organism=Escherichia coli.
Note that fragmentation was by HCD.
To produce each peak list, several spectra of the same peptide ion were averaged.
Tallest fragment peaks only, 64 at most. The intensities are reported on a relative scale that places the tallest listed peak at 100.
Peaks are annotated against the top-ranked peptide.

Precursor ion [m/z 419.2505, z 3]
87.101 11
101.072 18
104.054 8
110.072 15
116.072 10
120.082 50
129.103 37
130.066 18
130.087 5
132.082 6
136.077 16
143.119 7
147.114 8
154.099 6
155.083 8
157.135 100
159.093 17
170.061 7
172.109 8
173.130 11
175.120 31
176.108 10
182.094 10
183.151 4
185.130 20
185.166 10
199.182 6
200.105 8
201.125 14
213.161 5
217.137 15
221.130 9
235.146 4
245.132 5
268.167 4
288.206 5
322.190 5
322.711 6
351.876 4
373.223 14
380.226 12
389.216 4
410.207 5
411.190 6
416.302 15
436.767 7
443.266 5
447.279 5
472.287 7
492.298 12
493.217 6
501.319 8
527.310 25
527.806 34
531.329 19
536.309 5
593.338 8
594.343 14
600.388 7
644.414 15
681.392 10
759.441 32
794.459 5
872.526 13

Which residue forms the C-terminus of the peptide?
Arginine, written R.

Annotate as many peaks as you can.
175.120: y1 +R
288.206: y2 +L
416.302: y3 +K
531.329: y4 +D
644.414: y5 +I
322.711: y5^2+
759.441: y6 +D
380.226: y6^2+
872.526: y7 +I
436.767: y7^2+
472.287: y8^2+ +A
185.130: b2 +AI
527.310: y9-H2O^2+
527.806: y9-NH3^2+
157.135: a2
172.109: internal QA-CO
200.105: internal QA
101.072: Q immonium

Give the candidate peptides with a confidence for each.
AIQAIDIDKLR 99%